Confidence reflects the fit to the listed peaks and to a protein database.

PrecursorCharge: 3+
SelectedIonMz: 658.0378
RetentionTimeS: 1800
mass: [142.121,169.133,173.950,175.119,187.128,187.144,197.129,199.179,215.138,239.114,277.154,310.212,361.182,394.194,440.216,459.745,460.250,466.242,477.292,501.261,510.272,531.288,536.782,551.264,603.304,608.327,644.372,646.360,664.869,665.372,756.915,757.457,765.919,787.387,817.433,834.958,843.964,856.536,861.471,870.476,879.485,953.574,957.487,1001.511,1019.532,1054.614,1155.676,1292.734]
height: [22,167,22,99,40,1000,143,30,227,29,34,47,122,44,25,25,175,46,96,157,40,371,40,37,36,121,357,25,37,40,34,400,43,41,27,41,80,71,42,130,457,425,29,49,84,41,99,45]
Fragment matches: 175.119 [y1 +R], 361.182 [y3 +GE], 460.250 [y4 +V], 531.288 [y5 +A], 644.372 [y6 +L], 757.457 [y7 +L], 856.536 [y8 +V], 953.574 [y9 +P], 477.292 [y9^2+], 1054.614 [y10 +T], 1155.676 [y11 +T], 1292.734 [y12 +H], 765.919 [y14^2+ +HT], 843.964 [y16^2+ +GV], 879.485 [y17^2+ +A], 215.138 [b2 +TI], 817.433 [b8], 459.745 [b9^2+ +T], 1019.532 [b10 +T], 510.272 [b10^2+], 608.327 [b12^2+ +PV], 664.869 [b13^2+ +L], 756.915 [y14-18^2+], 834.958 [y16-18^2+], 870.476 [y17-18^2+], 197.129 [b2-18], 1001.511 [b10-18], 501.261 [b10-18^2+], 187.144 [a2], 239.114 [internal HT], 310.212 [internal PVL], 665.372 [b13^2+ 13C]
Candidate peptides:
1. TIAGVHTHTTPVLLAVGER 99%
Monoisotopic mass: 1971.0902 Da | Mass error: +0.7 ppm | Matched intensity: 88% | Backbone bonds with an ion: 14 of 18 | Protein's organism: Nezara viridula

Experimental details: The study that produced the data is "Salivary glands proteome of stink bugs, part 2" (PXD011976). The biological source of the sample is Nezara viridula. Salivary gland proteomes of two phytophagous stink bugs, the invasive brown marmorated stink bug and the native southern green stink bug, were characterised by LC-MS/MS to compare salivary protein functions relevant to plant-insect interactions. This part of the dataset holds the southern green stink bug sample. Enzymatic digestion was performed using trypsin. Instrument | Q Exactive Plus.